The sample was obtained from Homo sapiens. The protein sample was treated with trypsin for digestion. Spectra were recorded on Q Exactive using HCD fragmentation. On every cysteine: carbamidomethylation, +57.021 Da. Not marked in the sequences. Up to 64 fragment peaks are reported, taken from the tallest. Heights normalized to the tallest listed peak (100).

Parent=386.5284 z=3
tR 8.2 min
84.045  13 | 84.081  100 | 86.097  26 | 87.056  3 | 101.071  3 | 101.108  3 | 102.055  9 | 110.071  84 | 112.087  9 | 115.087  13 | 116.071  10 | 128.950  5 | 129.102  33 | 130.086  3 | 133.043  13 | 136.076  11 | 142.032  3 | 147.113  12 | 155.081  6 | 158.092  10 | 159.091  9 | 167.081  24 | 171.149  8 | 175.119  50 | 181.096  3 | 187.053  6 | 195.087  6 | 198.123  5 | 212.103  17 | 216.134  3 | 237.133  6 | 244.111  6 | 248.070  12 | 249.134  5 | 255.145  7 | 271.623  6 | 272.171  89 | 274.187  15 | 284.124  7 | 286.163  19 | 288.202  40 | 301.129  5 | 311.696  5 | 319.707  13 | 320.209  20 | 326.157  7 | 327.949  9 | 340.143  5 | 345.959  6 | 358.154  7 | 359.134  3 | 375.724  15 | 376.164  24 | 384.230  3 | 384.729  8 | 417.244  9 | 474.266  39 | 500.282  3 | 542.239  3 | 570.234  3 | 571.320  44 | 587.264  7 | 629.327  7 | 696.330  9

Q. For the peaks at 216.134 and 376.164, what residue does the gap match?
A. The spacing comes out at 160.030. That corresponds to cysteine (C) with carbamidomethylation, residue mass 160.031.

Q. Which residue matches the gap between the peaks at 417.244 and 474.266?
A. A gap of 57.022 fits glycine (G), residue mass 57.021.

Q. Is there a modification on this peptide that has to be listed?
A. No.

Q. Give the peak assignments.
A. E-18 immonium = 84.045 | K-17 immonium = 84.081 | L/I immonium = 86.097 | N immonium = 87.056 | a1 = 101.108 | E immonium = 102.055 | R-17 immonium = 112.087 | C(cam) immonium = 133.043 | y1-17 = 158.092 | y1 = 175.119 | b2-18 = 198.123 | b2 = 216.134 | int(PGE) = 284.124 | y5^2 = 286.163 | y2 = 288.202 | b3-18 = 358.154 | b3-17 = 359.134 | b3 = 376.164 | y3 = 417.244 | y4 = 474.266 | b5-17 = 570.234 | y5 = 571.320 | b5 = 587.264

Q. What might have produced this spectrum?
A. KSCPNPGEIR
Confidence: firm, 99%
Other possibilities: nothing close